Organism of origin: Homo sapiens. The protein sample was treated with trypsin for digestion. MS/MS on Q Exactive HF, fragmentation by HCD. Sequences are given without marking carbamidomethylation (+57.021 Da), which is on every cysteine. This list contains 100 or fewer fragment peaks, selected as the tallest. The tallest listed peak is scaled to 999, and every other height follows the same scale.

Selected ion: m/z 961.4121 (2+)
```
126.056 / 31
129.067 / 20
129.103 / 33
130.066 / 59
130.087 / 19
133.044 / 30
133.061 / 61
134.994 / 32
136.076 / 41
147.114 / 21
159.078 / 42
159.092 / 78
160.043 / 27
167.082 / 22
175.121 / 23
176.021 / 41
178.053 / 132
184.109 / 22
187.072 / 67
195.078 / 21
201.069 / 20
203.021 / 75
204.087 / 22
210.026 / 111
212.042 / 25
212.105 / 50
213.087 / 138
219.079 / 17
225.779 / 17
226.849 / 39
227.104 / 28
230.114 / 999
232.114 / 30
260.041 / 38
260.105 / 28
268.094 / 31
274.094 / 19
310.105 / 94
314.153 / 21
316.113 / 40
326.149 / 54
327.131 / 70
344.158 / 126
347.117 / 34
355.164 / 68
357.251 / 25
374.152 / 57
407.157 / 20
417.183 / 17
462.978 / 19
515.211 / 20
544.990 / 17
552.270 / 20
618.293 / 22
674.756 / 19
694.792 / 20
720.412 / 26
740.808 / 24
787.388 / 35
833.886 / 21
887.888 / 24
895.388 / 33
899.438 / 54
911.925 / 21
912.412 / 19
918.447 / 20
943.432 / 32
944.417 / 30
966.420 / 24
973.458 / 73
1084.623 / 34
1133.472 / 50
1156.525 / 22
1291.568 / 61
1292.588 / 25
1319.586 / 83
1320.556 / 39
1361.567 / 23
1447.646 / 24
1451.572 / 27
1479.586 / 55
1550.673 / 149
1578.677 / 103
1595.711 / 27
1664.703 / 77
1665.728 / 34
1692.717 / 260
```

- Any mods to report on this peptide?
  None to report.

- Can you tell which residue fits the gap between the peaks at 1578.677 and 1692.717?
  Spacing 114.040 -> asparagine (N), residue mass 114.043.

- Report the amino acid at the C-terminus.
  Asparagine, symbol N.

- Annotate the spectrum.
  133.061 [y1+ +N], 230.114 [y2+ +P], 344.158 [y3+ +N], 219.079 [b2+ +MS], 787.388 [b7+], 973.458 [b9+ +GE], 1133.472 [b10+ +C], 1319.586 [b11+ +W], 1479.586 [b12+ +C], 1578.677 [b13+ +V], 1692.717 [b14+ +N], 895.388 [b15++ +P], 212.105 [y2-H2O+], 213.087 [y2-NH3+], 326.149 [y3-H2O+], 327.131 [y3-NH3+], 201.069 [b2-H2O+], 314.153 [b3-H2O+], 1291.568 [a11+], 1550.673 [a13+], 159.078 [internal-GE-CO], 187.072 [internal-GE], 232.114 [internal-CV-CO], 260.105 [internal-CV], 347.117 [internal-CW], 374.152 [internal-CVN], 133.044 [imm(C(cam))], 159.092 [imm(W)]

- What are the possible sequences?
  MSLNGQRGECWCVNPN, high